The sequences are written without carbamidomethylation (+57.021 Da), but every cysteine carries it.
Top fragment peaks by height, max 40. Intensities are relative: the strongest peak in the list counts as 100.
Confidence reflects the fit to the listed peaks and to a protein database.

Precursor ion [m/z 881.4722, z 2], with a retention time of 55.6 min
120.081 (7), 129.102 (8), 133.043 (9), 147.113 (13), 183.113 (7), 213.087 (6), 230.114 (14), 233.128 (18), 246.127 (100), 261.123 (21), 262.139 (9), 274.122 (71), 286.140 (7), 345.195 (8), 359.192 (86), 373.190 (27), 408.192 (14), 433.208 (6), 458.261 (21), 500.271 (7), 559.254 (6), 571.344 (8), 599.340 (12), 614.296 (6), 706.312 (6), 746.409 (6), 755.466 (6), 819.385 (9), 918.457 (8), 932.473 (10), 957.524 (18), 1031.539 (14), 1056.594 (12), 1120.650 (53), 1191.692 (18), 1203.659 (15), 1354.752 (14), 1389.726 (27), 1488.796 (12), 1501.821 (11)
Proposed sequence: PYFYAPELLFFAKR (good)
Formula: C90H124N18O19; Calculated monoisotopic mass: 1760.9290 Da; Intensity explained: 21%; Species: Homo sapiens; Measured neutral mass: 1760.930 Da; Residues the ladder does not order: P1-Y2, P6-R14
Ions assigned: 1120.650 (y9+), 1191.692 (y10+), 1354.752 (y11+), 1501.821 (y12+), 261.123 (b2+), 408.192 (b3+), 233.128 (a2+), 120.081 (imm. F)

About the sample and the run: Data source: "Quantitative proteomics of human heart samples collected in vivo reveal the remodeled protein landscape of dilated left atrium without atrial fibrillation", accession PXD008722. Source species: Homo sapiens. Digestion protease: trypsin. Acquired on Q Exactive with HCD.